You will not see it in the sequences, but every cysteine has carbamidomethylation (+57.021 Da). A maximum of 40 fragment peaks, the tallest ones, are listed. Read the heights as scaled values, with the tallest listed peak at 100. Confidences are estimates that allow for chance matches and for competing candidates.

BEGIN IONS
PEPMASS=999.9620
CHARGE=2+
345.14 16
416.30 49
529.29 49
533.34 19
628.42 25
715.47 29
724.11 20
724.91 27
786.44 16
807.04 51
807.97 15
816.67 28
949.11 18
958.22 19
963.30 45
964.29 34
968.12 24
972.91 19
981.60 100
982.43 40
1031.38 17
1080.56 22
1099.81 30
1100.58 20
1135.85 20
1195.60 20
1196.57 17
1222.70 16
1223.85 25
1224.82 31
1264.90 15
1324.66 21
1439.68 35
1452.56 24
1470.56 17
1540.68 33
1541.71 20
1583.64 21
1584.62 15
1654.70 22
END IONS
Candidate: VMDITDEDM(ox)M(ox)ASVIAGIR (confidence 99%)
Modifications: oxidation on M9 and oxidation on M10
Chemical formula: C81H139N21O31S3
Matched intensity: 42%
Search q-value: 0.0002
Species: Chlamydomonas reinhardtii
Neutral mass: 1997.909 Da
Residues whose order the peaks leave open: V1-I4, M9-A11, G16-R18
Matched peaks:
345.14 y3 +GIR
416.30 y4 +A
529.29 y5 +I
628.42 y6 +V
715.47 y7 +S
1080.56 y10 +M(ox)M(ox)A
1195.60 y11 +D
1324.66 y12 +E
1439.68 y13 +D
1540.68 y14 +T
1470.56 b13
1583.64 b14 +I
1654.70 b15 +A
1452.56 b13-H2O
786.44 y8 or b7-H2O
1196.57 y11 isotope
1541.71 y14 isotope
1584.62 b14 isotope

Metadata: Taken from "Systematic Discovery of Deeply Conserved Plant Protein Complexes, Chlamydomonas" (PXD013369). In terms of species, the sample is from Chlamydomonas reinhardtii. Experimental condition: run type: fraction series; strain: UTEX 2337 (cell wall-less); material: whole cells; extract: nuclear extract (CelLytic PN kit); method: size exclusion fractionation (BioSep-SEC-s4000), Orbitrap Fusion; fraction: 14. Digestion: trypsin. Fragments were measured at unit resolution, so match them within 0.5 m/z.